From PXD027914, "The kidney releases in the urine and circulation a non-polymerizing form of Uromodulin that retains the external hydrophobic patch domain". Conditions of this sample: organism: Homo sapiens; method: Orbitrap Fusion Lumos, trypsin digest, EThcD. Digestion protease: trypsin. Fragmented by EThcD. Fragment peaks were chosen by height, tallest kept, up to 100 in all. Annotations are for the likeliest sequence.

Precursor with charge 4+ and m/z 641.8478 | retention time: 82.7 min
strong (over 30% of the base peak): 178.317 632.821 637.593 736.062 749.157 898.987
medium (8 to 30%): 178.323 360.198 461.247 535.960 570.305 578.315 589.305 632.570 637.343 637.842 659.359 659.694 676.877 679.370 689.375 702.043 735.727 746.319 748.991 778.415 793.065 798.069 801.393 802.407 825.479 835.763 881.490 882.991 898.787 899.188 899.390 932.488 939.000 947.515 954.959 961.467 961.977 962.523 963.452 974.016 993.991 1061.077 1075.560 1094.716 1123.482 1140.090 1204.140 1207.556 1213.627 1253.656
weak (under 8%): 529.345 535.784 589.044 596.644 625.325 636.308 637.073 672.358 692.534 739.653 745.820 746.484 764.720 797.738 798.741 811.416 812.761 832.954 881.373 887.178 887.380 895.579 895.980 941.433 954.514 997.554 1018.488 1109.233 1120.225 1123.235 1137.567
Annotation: 360.198 [y4]; 461.247 [y5]; 529.345 [c4]; 589.305 [y6]; 637.343 [precursor-H2O 4+]; 637.593 [precursor-NH3 4+]; 637.842 [precursor-NH3 4+ 13C]; 659.359 [b17 3+]; 659.694 [b17 3+ 13C]; 676.877 [c11 2+]; 689.375 [c5]; 702.043 [b18 3+]; 735.727 [b19 3+]; 736.062 [b19 3+ 13C]; 778.415 [b21 3+]; 801.393 [z8]; 802.407 [z8+H]; 825.479 [c14 2+]; 881.490 [z17 2+]; 882.991 [c15 2+]; 932.488 [c7]; 939.000 [b16 2+]; 947.515 [c16 2+]; 1061.077 [c18 2+]; 1075.560 [z20 2+]; 1204.140 [c22 2+]; 1213.627 [z12]
ID: LRELC[+57.0215]DKHGILLIADEVQTGAGR, probability 99%
Mods: carbamidomethylation on C5 | Calculated monoisotopic mass: 2563.3541 Da | Precursor neutral mass: 2563.362 Da | Stretches of unproven order: L1-E3, H8-L11, L12-A14, G20-A21